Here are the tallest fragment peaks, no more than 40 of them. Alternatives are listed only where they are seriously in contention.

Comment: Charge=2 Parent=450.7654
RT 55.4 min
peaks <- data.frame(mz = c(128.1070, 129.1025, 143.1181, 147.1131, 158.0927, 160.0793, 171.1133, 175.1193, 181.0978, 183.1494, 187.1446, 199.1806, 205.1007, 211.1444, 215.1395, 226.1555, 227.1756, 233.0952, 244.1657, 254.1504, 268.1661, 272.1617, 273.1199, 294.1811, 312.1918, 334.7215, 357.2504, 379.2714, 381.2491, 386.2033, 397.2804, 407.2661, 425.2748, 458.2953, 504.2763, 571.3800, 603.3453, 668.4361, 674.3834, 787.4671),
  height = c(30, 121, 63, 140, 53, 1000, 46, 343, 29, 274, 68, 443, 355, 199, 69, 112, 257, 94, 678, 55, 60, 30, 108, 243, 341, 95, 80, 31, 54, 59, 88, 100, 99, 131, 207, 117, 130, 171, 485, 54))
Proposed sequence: MTPLTLPK
Probability correct: 99%
Modified residues: none
Molecular formula: C41H73N9O11S
Calculated mass: 899.5150 Da
Precursor mass error: +1.4 ppm
Peak assignments:
129.1025 → y(1)-H2O
147.1131 → y(1)
205.1007 → a(2)
226.1555 → y(2)-H2O
233.0952 → b(2)
244.1657 → y(2)
294.1811 → int. TPL-H2O
312.1918 → int. TPL
334.7215 → y(6)^2
357.2504 → y(3)
425.2748 → int. PLTL
458.2953 → y(4)
571.3800 → y(5)
668.4361 → y(6)
Likely also present: LLAVTIDR/2 at m/z 450.78, with y(1) 175.1193, b(2) 227.1756, b(4) 397.2804, y(4) 504.2763, y(5) 603.3453, y(6) 674.3834, y(7) 787.4671

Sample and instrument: Peptides were generated by digestion with trypsin. Spectra were acquired by HCD fragmentation; the instrument was Q Exactive.